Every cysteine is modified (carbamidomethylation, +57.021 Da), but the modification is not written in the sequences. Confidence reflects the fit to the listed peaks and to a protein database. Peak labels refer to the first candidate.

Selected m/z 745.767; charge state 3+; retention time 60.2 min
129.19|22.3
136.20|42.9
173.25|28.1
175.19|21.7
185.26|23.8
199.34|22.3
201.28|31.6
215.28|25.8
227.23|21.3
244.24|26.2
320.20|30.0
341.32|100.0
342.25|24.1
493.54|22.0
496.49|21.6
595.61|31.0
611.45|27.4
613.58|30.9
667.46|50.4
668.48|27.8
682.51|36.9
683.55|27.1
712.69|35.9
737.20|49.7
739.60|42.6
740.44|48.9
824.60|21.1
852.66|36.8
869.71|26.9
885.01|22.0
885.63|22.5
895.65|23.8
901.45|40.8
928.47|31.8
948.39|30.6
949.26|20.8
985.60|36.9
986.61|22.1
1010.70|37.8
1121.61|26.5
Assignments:
- y2, 244.24
- y3, 341.32
- y6, 611.45
- y7, 682.51
- b4, 496.49
- b5, 595.61
- b7, 739.60
- b8, 852.66
- b19 2+, 948.39
- y2-NH3, 227.23
- a8, 824.60
- a1 or y1-H2O, 129.19
- y12 2+ or b12 2+, 613.58
- y10 or b10, 1010.70
Sequences that fit:
#1 RLIIVGSITGNTNTLAGNVPPK	highly likely, 90%
Molecular formula: C98H171N29O30
Precursor neutral mass: 2234.279 Da
Order taken from the database: R1-I4, G6-S7, T9-L15, G17-V19, P21-K22

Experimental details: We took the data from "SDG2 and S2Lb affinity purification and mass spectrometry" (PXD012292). Derived from Arabidopsis thaliana. Anti-GFP or anti-MYC trap immunoprecipitation from 10-day-old seedlings in modified RIPA buffer; single SDS-PAGE gel slice, in-gel trypsin/LysC digestion; nanoLC C18 100-min gradient on Orbitrap Fusion, HCD MS/MS in ion trap. Experimental condition: material: seedlings; time: 10 days old. Digestion was done with trypsin. Instrument used: Orbitrap Fusion. Low-resolution MS/MS; allow 0.5 m/z on fragment masses.